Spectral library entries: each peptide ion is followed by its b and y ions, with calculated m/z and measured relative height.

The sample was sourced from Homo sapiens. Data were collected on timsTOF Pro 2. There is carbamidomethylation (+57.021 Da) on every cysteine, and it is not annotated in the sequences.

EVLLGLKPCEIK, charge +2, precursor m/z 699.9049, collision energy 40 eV
1) 646.323 10000 [y_5+]
2) 512.308 9829 [b_5+]
3) 944.523 9741 [y_8+]
4) 887.502 6035 [y_7+]
5) 260.197 5518 [y_2+]
6) 342.202 5347 [b_3+]
7) 774.418 5347 [y_6+]
8) 229.118 4915 [b_2+]
9) 625.392 4827 [b_6+]
10) 549.270 4312 [y_4+]
11) 1057.607 4224 [y_9+]
12) 1010.570 3965 [b_9+]
13) 1170.692 3621 [y_10+]
14) 1139.613 2585 [b_10+]
15) 1252.697 1552 [b_11+]

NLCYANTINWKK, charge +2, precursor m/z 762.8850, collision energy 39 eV
1) 688.414 10000 [y_5+]
2) 1137.605 6362 [y_9+]
3) 575.330 5908 [y_4+]
4) 903.505 5757 [y_7+]
5) 228.134 5605 [b_2+]
6) 736.308 5303 [b_6+]
7) 1297.636 5229 [y_10+]
8) 388.165 4092 [b_3+]
9) 461.287 3560 [y_3+]
10) 622.265 3560 [b_5+]
11) 974.542 3105 [y_8+]
12) 789.462 2576 [y_6+]

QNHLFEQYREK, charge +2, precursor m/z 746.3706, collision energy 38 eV
1) 852.421 10000 [y_6+]
2) 1112.573 7070 [y_8+]
3) 640.320 5142 [b_5+]
4) 769.363 5073 [b_6+]
5) 493.252 4358 [b_4+]
6) 380.168 4072 [b_3+]
7) 999.489 3787 [y_7+]
8) 1249.632 643 [y_9+]

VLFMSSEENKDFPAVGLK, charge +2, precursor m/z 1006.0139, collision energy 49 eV
1) 794.375 10000 [b_7+]
2) 584.377 8145 [y_6+]
3) 360.228 7217 [b_3+]
4) 317.218 5669 [y_3+]
5) 731.445 4639 [y_7+]
6) 846.472 4331 [y_8+]
7) 1217.652 4021 [y_11+]
8) 974.567 3196 [y_9+]
9) 1433.727 2578 [y_13+]
10) 1280.583 1134 [b_11+]

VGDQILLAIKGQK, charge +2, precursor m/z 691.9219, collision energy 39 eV
1) 870.577 10000 [y_8+]
2) 400.183 5083 [b_4+]
3) 757.493 5029 [y_7+]
4) 644.409 4238 [y_6+]
5) 460.288 4180 [y_4+]
6) 573.372 4124 [y_5+]
7) 513.267 3843 [b_5+]
8) 626.351 3560 [b_6+]
9) 332.193 3503 [y_3+]
10) 1111.720 3503 [y_10+]
11) 983.661 2881 [y_9+]
12) 739.435 2203 [b_7+]

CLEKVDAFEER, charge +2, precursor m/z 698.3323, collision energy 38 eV
1) 816.392 10000 [b_7+]
2) 531.260 7969 [b_4+]
3) 865.405 7969 [y_7+]
4) 403.165 6167 [b_3+]
5) 766.337 5713 [y_6+]
6) 1122.543 4888 [y_9+]
7) 630.328 4060 [b_5+]
8) 651.310 3760 [y_5+]
9) 745.355 3684 [b_6+]
10) 993.500 3533 [y_8+]
11) 1092.503 2856 [b_9+]
12) 274.122 1730 [b_2+]

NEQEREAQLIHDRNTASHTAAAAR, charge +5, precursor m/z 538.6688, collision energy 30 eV
1) 606.304 10000 [b_10++]
2) 786.338 5176 [b_6+]
3) 349.191 5078 [y_7++]
4) 317.193 4976 [y_3+]
5) 388.230 4568 [y_4+]
6) 796.406 4417 [y_15++]
7) 613.821 4365 [y_12++]
8) 459.267 3960 [y_5+]
9) 739.864 3909 [y_14++]
10) 784.406 3909 [y_8+]
11) 996.978 3757 [b_17++]
12) 560.315 3706 [y_6+]
13) 855.443 3350 [y_9+]
14) 697.374 3198 [y_7+]
15) 985.433 3198 [b_8+]
16) 372.151 3096 [b_3+]
17) 916.977 2588 [y_17++]
18) 392.707 2488 [y_8++]
19) 857.375 508 [b_7+]

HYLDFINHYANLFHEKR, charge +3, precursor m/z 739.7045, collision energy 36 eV
1) 694.823 10000 [b_11++]
2) 432.257 6519 [y_3+]
3) 716.384 5850 [y_5+]
4) 958.992 5630 [y_15++]
5) 1040.524 5483 [y_16++]
6) 520.751 5039 [b_8++]
7) 903.436 4519 [b_7+]
8) 771.402 3853 [y_12++]
9) 893.428 3777 [b_14++]
10) 569.315 3704 [y_4+]
11) 902.450 3259 [y_14++]
12) 789.393 1926 [b_6+]
13) 1014.548 667 [y_8+]

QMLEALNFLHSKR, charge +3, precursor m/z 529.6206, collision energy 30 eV
1) 527.305 10000 [y_4+]
2) 373.190 7593 [b_3+]
3) 640.389 6885 [y_5+]
4) 607.836 6084 [y_10++]
5) 451.254 6040 [y_7++]
6) 664.378 5425 [y_11++]
7) 264.156 5142 [y_4++]
8) 543.314 5093 [y_9++]
9) 394.232 4717 [y_6++]
10) 1085.621 4292 [y_9+]
11) 507.796 3396 [y_8++]
12) 729.898 3301 [y_12++]
13) 787.457 3020 [y_6+]
14) 390.246 2830 [y_3+]
15) 1014.584 2830 [y_8+]
16) 901.500 2642 [y_7+]
17) 686.354 991 [b_6+]

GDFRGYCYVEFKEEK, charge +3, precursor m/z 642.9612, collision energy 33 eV
1) 536.271 10000 [y_8++]
2) 340.684 7710 [y_5++]
3) 890.885 7632 [b_14++]
4) 908.472 7402 [y_7+]
5) 428.674 7329 [b_7++]
6) 616.287 7021 [y_9++]
7) 510.206 6792 [b_8++]
8) 696.310 6489 [b_6+]
9) 809.404 6489 [y_6+]
10) 761.843 5952 [b_12++]
11) 533.293 5728 [y_4+]
12) 1118.472 5112 [b_9+]
13) 559.740 5039 [b_9++]
14) 476.225 4504 [b_4+]
15) 856.341 4426 [b_7+]
16) 1019.404 4045 [b_8+]
17) 1247.515 3740 [b_10+]
18) 680.361 3665 [y_5+]
19) 697.818 3665 [y_10++]
20) 1231.566 2900 [y_9+]
21) 1394.583 2671 [b_11+]
22) 1071.536 2061 [y_8+]

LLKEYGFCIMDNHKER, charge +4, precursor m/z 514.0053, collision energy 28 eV
1) 465.217 10000 [y_7++]
2) 675.308 8706 [y_10++]
3) 521.759 8188 [y_8++]
4) 285.161 7847 [y_4++]
5) 601.774 7241 [y_9++]
6) 849.872 6895 [y_13++]
7) 703.819 6812 [y_11++]
8) 647.376 6465 [b_5+]
9) 851.466 6294 [b_7+]
10) 432.257 6035 [y_3+]
11) 929.426 5947 [y_7+]
12) 569.315 5347 [y_4+]
13) 704.398 5171 [b_6+]
14) 798.385 5000 [y_6+]
15) 1406.630 4568 [y_11+]
16) 1011.497 4138 [b_8+]
17) 683.358 3965 [y_5+]
18) 1042.510 3362 [y_8+]

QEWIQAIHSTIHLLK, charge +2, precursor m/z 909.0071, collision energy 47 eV
1) 557.272 10000 [b_4+]
2) 869.452 8965 [b_7+]
3) 623.424 8506 [y_5+]
4) 811.504 8506 [y_7+]
5) 1061.647 8276 [y_9+]
6) 510.340 7930 [y_4+]
7) 756.367 7241 [b_6+]
8) 1307.674 7241 [b_11+]
9) 1559.906 6553 [y_13+]
10) 948.562 6436 [y_8+]
11) 444.188 5518 [b_3+]
12) 724.472 5400 [y_6+]
13) 1132.684 4023 [y_10+]
14) 1260.742 3909 [y_11+]
15) 1373.826 3218 [y_12+]